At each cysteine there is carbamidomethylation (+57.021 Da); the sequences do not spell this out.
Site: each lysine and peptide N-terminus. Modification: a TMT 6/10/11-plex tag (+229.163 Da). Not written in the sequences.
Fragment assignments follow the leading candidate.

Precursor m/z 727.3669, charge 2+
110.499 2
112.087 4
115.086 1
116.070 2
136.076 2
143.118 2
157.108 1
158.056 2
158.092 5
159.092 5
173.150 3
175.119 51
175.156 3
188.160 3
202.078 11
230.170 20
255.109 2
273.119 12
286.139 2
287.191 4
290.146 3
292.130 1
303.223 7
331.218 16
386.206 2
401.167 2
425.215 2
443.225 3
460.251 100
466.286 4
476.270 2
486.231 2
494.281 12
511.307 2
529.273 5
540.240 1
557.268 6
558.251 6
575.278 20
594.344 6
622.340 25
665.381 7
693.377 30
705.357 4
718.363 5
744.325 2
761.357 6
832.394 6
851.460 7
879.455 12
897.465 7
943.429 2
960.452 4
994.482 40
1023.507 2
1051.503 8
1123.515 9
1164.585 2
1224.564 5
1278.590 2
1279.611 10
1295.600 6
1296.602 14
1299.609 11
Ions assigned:
175.119 y1 +R
290.146 y2 +D
460.251 y4 +GI
575.278 y5 +N[Deamidated]
761.357 y6 +W
832.394 y7 +A
960.452 y8 +Q
1123.515 y9 +Y
331.218 b1 +T
494.281 b2 +Y
622.340 b3 +Q
693.377 b4 +A
879.455 b5 +W
994.482 b6 +N[Deamidated]
1051.503 b7 +G
1164.585 b8 +I
1279.611 b9 +D
157.108 y1-H2O
158.092 y1-NH3
273.119 y2-NH3
386.206 y3-NH3
443.225 y4-NH3
557.268 y5-H2O
558.251 y5-NH3
744.325 y6-NH3
943.429 y8-NH3
476.270 b2-H2O
303.223 a1
466.286 a2
594.344 a3
665.381 a4
851.460 a5
1023.507 a7
718.363 p-H2O²⁺
286.139 int(N[Deamidated]GI)
292.130 int(YQ)
401.167 int(N[Deamidated]GID)
112.087 Imm-R-NH3
136.076 Imm-Y
159.092 Imm-W
230.170 tag ion
Call: TYQAWN[Deamidated]GIDR
Reliability: high
Not ruled out: nothing close
Mods: deamidation on N6 | Calculated mass: 1452.7200 Da | Precursor mass error: -0.5 ppm | Bond coverage: 9 of 9 | Precursor neutral mass: 1452.719 Da | Residues whose order the peaks leave open: none

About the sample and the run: The sample is from Chryseobacterium sp. P567. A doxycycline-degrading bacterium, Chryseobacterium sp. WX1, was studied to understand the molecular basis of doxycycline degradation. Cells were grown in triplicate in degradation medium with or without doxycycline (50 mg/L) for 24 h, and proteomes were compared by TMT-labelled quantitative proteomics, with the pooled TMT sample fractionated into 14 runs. The sample: strain: WX1; material: cells; time: 24 h; medium: doxycycline degradation medium. For digestion, trypsin was used. The fragmentation method was HCD, and the measurements were made on Orbitrap Exploris 480.